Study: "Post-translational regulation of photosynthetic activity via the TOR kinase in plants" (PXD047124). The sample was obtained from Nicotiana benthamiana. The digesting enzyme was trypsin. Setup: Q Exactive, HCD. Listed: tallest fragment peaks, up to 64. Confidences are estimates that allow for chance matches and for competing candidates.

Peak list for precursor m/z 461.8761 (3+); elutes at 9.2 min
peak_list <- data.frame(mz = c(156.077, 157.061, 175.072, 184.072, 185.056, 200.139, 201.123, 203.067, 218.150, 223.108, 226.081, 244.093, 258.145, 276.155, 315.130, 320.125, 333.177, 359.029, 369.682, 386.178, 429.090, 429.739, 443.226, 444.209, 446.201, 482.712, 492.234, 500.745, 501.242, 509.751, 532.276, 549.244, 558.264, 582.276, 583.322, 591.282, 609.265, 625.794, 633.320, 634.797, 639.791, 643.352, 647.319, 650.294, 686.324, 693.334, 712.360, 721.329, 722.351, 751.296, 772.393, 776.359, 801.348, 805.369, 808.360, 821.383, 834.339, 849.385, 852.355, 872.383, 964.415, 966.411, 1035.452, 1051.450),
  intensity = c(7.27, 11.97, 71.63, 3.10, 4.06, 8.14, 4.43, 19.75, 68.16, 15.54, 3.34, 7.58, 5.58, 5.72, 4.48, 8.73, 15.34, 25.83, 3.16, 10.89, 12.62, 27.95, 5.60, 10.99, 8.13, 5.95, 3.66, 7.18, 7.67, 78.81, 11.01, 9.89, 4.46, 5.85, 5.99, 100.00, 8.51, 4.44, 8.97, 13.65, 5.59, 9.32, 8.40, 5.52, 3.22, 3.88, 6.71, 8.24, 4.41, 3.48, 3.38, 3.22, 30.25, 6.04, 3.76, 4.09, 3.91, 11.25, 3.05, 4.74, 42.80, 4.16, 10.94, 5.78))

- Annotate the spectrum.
  218.150 → y_2 +AK
333.177 → y_3 +D
532.276 → y_5 +AQ
633.320 → y_6 +T
805.369 → y_8 +GD
509.751 → y_10^2 +GR
591.282 → y_11^2 +Y
634.797 → y_12^2 +S
203.067 → b_2 +DS
751.296 → b_7
852.355 → b_8 +T
1051.450 → b_10 +AQ
200.139 → y_2-H2O
201.123 → y_2-NH3
443.226 → y_4-H2O
444.209 → y_4-NH3
500.745 → y_10-H2O^2
501.242 → y_10-NH3^2
582.276 → y_11-H2O^2
625.794 → y_12-H2O^2
185.056 → b_2-H2O
834.339 → b_8-H2O
175.072 → a_2
244.093 → internal QD
315.130 → internal AQD
386.178 → internal GRGD

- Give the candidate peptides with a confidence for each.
  DSYGRGDTAQDAK
Confidence in the match: 99%

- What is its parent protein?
  Coatomer subunit alpha (LOC104241265, A0A1U7XY02, Nicotiana sylvestris), residues 399 to 411 (other genes whose proteins hold it: 2).